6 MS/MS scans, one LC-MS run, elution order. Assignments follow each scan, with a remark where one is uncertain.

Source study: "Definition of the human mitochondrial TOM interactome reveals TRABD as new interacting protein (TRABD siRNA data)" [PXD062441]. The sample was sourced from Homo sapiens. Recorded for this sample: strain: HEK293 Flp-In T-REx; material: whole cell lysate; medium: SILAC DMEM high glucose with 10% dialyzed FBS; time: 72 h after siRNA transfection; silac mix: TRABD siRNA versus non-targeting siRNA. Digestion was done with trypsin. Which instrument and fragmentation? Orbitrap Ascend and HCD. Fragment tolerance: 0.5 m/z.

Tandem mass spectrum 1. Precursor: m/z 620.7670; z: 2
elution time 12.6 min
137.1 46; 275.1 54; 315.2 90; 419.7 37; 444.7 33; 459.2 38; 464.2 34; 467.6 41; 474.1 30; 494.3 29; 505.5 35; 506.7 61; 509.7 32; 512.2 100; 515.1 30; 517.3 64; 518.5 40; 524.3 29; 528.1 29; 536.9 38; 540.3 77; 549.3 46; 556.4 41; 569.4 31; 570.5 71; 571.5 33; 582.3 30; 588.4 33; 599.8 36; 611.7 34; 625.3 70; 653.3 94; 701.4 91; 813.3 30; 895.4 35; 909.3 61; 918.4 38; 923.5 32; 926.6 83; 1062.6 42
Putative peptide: C[+57.0215]GGAGHIASDC[+57.0215]K[+8.0142] (99%)
Bond coverage: 7 of 11
Organism: Homo sapiens
Precursor neutral mass: 1239.519 Da
Ions assigned: 137.1 -> y1-18; 275.1 -> b3; 315.2 -> y2; 419.7 -> y7^2; 517.3 -> y4; 540.3 -> b6; 588.4 -> y5; 611.7 -> parent-18^2; 653.3 -> b7; 701.4 -> y6; 895.4 -> y8; 926.6 -> b10

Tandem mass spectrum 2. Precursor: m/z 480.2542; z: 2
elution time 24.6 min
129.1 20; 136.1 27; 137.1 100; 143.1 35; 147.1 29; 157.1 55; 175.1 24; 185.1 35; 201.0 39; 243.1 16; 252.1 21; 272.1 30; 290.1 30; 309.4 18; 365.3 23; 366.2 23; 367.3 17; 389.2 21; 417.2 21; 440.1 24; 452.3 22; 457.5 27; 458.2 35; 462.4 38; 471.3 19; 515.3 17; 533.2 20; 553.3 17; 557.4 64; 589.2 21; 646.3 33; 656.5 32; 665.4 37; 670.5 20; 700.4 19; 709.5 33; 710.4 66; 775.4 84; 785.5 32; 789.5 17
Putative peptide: SSDIVSSVR[+10.0083] (99%)
Bond coverage: 6 of 8
Organism: Homo sapiens
Precursor neutral mass: 958.494 Da
Ions assigned: 147.1 -> a2; 157.1 -> b2-18; 175.1 -> b2; 185.1 -> y1; 272.1 -> b3-18; 290.1 -> b3; 458.2 -> y4; 471.3 -> parent-18^2; 557.4 -> y5; 589.2 -> b6; 670.5 -> y6; 775.4 -> b8; 785.5 -> y7

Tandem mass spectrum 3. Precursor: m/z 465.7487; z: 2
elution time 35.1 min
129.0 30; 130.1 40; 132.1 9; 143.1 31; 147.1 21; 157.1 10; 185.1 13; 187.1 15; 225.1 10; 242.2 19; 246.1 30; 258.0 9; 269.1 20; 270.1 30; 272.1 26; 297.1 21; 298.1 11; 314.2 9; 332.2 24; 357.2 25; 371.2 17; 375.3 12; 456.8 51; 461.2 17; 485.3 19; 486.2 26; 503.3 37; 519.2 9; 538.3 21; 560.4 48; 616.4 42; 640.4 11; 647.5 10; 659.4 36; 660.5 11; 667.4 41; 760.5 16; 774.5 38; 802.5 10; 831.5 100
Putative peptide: VGDVVEFR[+10.0083] (99%)
Bond coverage: 7 of 7
Organism: Homo sapiens
Precursor neutral mass: 929.483 Da
Ions assigned: 129.0 -> a2; 157.1 -> b2; 185.1 -> y1; 272.1 -> b3; 314.2 -> y2-18; 332.2 -> y2; 371.2 -> b4; 456.8 -> parent-18^2; 461.2 -> y3; 560.4 -> y4; 659.4 -> y5; 660.5 -> y5 isotope; 774.5 -> y6; 831.5 -> y7

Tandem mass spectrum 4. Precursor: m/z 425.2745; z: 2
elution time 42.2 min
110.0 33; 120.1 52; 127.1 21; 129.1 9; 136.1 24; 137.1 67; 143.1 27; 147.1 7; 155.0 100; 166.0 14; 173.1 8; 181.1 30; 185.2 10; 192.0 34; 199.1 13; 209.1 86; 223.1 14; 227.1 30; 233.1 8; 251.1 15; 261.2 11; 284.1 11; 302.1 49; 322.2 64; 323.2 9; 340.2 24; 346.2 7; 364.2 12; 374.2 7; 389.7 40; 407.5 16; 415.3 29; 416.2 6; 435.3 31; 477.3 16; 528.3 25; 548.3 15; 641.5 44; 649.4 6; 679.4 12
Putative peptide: AHLILFK[+8.0142] (50%) / AHLLLFK[+8.0142] (50%)
I/L variants: identical fragment masses.
Precursor neutral mass: 848.534 Da
Ions assigned, taking the likeliest candidate: 110.0 -> imm H; 120.1 -> imm F; 137.1 -> y1-18; 155.0 -> y1; 181.1 -> a2; 209.1 -> b2; 284.1 -> y2-18; 302.1 -> y2; 322.2 -> b3; 389.7 -> y6^2; 415.3 -> y3; 435.3 -> b4; 528.3 -> y4; 548.3 -> b5; 641.5 -> y5

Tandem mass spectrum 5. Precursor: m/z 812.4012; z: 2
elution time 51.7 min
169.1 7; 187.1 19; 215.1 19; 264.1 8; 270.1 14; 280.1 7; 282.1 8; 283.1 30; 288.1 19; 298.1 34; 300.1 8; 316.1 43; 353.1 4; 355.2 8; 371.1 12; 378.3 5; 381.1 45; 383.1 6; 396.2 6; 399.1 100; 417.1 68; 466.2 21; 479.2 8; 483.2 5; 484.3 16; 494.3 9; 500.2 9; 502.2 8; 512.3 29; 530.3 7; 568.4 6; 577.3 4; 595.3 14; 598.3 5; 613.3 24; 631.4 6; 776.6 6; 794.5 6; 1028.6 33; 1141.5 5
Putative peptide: APEGQLPAFNEDGLR[+10.0083] (98%)
Bond coverage: 3 of 14
Organism: Homo sapiens
Precursor neutral mass: 1622.788 Da
Ions assigned: 169.1 -> b2; 270.1 -> a3; 280.1 -> b3-18; 298.1 -> b3 or y2; 466.2 -> b5-17; 483.2 -> b5; 568.4 -> a6; 1028.6 -> y9; 1141.5 -> y10

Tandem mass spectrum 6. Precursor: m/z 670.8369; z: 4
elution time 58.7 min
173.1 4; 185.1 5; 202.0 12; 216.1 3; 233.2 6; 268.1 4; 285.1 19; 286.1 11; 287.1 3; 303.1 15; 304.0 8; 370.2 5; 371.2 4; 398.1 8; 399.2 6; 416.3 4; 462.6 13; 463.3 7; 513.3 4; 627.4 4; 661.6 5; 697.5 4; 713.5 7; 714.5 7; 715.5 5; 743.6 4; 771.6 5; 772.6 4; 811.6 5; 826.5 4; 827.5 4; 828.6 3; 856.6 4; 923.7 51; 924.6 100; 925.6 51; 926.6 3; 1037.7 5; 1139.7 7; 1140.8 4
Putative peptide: EAYQDVAFTQQASQTSVIFK[+8.0142]GTSR[+10.0083] (90%)
Bond coverage: 5 of 23
Organism: Homo sapiens
Precursor neutral mass: 2679.318 Da
Ions assigned: 173.1 -> a2; 185.1 -> y1; 713.5 -> y6; 826.5 -> y7; 924.6 -> b8; 1037.7 -> y19^2